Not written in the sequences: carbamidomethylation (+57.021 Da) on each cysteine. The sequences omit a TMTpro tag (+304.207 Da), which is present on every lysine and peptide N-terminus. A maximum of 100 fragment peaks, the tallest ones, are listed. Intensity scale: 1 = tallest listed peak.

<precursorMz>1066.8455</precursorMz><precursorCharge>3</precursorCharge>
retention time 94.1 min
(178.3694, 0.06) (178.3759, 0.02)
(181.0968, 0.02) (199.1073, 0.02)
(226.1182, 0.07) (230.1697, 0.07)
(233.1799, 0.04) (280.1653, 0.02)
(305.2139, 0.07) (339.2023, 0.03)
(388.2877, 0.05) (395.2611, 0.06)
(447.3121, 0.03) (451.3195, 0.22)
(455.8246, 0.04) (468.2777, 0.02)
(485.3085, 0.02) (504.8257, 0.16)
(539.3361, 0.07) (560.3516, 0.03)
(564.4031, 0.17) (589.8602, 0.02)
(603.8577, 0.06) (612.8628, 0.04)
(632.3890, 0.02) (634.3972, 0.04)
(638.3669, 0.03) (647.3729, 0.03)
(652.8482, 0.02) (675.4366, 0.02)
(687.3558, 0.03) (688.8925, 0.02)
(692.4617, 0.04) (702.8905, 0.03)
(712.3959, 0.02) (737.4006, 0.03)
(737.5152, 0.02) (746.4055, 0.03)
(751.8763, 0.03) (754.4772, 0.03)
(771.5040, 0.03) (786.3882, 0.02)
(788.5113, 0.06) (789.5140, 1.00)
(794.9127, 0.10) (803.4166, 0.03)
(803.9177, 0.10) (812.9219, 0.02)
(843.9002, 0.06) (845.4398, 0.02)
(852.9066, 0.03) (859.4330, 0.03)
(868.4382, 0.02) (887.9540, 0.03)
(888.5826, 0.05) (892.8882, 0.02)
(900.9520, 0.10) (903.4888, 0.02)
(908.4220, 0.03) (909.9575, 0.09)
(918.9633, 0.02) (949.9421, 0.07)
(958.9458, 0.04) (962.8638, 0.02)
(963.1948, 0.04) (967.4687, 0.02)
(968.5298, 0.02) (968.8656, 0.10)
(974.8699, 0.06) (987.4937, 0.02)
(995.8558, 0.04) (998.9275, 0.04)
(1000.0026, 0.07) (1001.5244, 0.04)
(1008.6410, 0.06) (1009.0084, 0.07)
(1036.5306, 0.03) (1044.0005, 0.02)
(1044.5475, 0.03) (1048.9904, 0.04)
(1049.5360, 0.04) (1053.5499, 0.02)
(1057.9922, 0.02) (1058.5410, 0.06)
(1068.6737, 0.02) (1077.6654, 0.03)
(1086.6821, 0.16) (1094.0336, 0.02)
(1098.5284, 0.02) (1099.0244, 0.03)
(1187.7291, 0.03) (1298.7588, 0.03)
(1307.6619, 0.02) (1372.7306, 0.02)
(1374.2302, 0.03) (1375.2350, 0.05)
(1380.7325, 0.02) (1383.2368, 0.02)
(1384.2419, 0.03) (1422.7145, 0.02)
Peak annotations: {"451.3195": "y1 +K", "564.4031": "y2 +L", "692.4617": "y3 +Q", "789.5140": "y4 +P", "395.2611": "y4^2", "888.5826": "y5 +V", "1086.6821": "y7 +PT", "1187.7291": "y8 +T", "737.5152": "b1 +K", "447.3121": "b2^2 +R", "1008.6410": "b3 +D", "504.8257": "b3^2", "652.8482": "b5^2 +S(ph)E", "675.4366": "y3-NH3", "771.5040": "y4-H2O", "1068.6737": "y7-H2O", "1298.7588": "y9-H2O", "1077.6654": "b4-H3PO4", "539.3361": "b4-H3PO4^2", "603.8577": "b5-H3PO4^2", "687.3558": "b6-H3PO4^2", "751.8763": "b7-H3PO4^2", "892.8882": "b9-H3PO4^2", "181.0968": "int. TP-H2O", "199.1073": "int. TP", "226.1182": "int. PQ", "339.2023": "int. PQL", "305.2139": "cleaved tag"}
Peptide: KRDS(ph)ES(ph)ES(ph)DETPTVPQLK (low) or KRDS(ph)ES(ph)ESDET(ph)PTVPQLK (very low)
The peaks do not settle the modification site.
Measured neutral mass: 3197.515 Da

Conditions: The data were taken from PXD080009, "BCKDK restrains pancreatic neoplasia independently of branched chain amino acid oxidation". The sample originates from Mus musculus. Protease used: trypsin. The mass spectrometer used was Orbitrap Fusion Lumos, with HCD as the fragmentation method.